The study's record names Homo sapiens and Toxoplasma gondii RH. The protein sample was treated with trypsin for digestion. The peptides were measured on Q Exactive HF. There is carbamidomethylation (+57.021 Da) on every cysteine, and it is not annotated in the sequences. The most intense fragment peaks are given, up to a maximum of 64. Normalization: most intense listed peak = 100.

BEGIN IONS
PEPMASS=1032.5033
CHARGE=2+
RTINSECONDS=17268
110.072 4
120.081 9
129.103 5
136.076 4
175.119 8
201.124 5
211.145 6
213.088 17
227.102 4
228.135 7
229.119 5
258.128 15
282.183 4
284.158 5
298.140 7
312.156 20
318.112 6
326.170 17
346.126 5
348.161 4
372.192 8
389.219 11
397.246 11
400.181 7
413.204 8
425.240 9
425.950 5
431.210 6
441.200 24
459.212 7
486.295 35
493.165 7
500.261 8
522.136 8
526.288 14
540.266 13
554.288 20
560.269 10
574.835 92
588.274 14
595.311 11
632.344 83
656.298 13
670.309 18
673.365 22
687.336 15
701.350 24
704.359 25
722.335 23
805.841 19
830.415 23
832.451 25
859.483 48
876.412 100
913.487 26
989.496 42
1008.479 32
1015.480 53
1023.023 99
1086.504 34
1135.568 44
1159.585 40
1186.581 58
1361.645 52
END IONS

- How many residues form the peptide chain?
  It has 17 residues.

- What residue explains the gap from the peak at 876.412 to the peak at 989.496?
  That is a gap of 113.084, so it matches leucine or isoleucine (L/I) (residue mass 113.084).

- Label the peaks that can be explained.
  486.30 is y4, 704.36 is y5, 876.41 is y7, 989.50 is y8, 211.15 is b2, 326.17 is b3, 425.24 is b4, 554.29 is b5, 701.35 is b6, 129.10 is y1-H2O, 687.34 is y5-NH3, 1086.50 is y9-NH3, 1186.58 is y10-CH4SO, 397.25 is a4, 526.29 is a5, 312.16 is int. PDV, 400.18 is int. NLGD, 441.20 is int. PDVE, 120.08 is imm(F)

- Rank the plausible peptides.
  1. LPDVEFLM[Oxidation]NLGDW[Dioxidation]PLEK, probability 90%

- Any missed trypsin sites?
  No.

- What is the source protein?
  protein disulfide-isomerase (BN1205_035910, A0A0F7UTV2, Toxoplasma gondii), residues 285 to 301; it is shared, with other genes numbering 1.

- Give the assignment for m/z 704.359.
  The ion y5 accounts for m/z 704.359: the last 5 residues (WPLEK), charge 1+.

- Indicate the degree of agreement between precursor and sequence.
  Referenced to the computed m/z of 1032.5033, the error is 0.0 ppm.